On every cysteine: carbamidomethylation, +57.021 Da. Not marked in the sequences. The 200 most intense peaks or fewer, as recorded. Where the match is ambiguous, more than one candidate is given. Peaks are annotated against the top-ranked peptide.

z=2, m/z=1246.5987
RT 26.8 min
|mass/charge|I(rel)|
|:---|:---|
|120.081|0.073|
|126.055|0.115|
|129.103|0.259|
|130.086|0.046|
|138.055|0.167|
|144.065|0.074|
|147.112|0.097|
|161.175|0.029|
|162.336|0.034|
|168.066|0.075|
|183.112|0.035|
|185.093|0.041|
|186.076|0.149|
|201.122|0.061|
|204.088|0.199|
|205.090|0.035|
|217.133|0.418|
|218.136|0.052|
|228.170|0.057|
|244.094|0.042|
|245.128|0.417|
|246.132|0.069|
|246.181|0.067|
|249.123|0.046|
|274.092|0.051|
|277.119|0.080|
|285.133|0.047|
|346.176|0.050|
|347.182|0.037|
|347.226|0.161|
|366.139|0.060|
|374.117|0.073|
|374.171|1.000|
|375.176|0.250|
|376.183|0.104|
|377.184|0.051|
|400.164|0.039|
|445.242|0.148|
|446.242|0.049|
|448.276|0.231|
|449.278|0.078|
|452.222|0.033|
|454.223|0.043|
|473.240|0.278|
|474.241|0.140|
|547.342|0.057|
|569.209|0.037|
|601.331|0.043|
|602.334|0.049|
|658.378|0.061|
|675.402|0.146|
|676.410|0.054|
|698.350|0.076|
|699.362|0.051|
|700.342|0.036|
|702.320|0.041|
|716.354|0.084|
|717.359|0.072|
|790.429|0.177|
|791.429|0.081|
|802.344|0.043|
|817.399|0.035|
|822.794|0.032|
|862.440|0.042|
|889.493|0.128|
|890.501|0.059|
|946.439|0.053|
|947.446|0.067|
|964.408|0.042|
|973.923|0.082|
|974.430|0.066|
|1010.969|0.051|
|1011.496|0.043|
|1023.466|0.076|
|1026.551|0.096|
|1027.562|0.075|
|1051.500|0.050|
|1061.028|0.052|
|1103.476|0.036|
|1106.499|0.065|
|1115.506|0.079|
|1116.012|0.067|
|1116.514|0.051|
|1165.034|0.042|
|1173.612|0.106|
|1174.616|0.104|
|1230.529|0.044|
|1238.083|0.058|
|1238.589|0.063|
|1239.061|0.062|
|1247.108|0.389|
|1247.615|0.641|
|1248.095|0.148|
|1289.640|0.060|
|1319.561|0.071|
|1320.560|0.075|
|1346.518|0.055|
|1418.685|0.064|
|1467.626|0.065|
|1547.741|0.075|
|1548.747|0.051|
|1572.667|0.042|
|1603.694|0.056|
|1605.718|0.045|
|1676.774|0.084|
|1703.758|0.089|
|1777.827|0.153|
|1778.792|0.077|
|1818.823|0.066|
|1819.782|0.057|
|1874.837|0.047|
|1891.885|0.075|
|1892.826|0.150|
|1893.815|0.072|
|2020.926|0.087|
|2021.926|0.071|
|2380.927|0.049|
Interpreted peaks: 147.112 = y1 | 246.181 = y2 | 347.226 = y3 | 448.276 = y4 | 547.342 = y5 | 675.402 = y6 | 790.429 = y7 | 889.493 = y8 | 1026.551 = y9 | 1173.612 = y10 | 1891.885 = y16 | 245.128 = b2 | 374.171 = b3 | 473.240 = b4 | 601.331 = b5 | 716.354 = b6 | 817.399 = b7 | 946.439 = b8 | 1319.561 = b11 | 1603.694 = b13 | 802.344 = b13++ | 129.103 = y1-H2O | 130.086 = y1-NH3 | 228.170 = y2-H2O | 658.378 = y6-NH3 | 700.342 = y12-H2O++ | 1874.837 = y16-NH3 | 1051.500 = y18-NH3++ | 698.350 = b6-H2O | 964.408 = b16-H2O++ | 1115.506 = b19-NH3++ | 1165.034 = b20-NH3++ | 217.133 = a2 | 346.176 = a3 | 445.242 = a4 | 1238.083 = precursor-NH3++ | 183.112 = int VT-H2O | 201.122 = int VT | 244.094 = int DQ | 249.123 = int FE-CO | 277.119 = int FE | 285.133 = int FH | 374.117 = int EED | 376.183 = int FEV | 120.081 = immonium F | 218.136 = a2 iso1 | 246.132 = b2 iso1 | 375.176 = b3 iso1 | 377.184 = int FEV iso1 | 446.242 = a4 iso1 | 449.278 = y4 iso1 | 474.241 = b4 iso1 | 676.410 = y6 iso1 | 717.359 = b6 iso1 | 791.429 = y7 iso1 | 890.501 = y8 iso1 | 1027.562 = y9 iso1 | 1116.012 = b19-NH3++ iso1 | 1116.514 = b19-NH3++ iso2 | 1174.616 = y10 iso1 | 1238.589 = precursor-NH3++ iso1 | 1320.560 = b11 iso1
Match: PFEVKDTEEEDFHVDQVTTVK
Assignment confidence: secure, 99%
Elemental formula: C110H166N26O40
Monoisotopic mass: 2491.1755 Da
Precursor error: +3.0 ppm
Protein: Alpha-1-antitrypsin (SERPINA1, P01009)
Measured neutral mass: 2491.183 Da
Stretches of unproven order: P1-F2, E9-D11

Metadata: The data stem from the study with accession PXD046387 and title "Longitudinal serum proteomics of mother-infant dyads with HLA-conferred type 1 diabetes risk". Source species: Homo sapiens. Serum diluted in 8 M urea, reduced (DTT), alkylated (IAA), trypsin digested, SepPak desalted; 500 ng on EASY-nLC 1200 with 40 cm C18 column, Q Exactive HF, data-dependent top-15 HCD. The sample: material: serum; clinical group: HLA-conferred type 1 diabetes risk; time: time of delivery. Protease used: trypsin. Mass spectrometer: Q Exactive HF. Fragmentation method: HCD.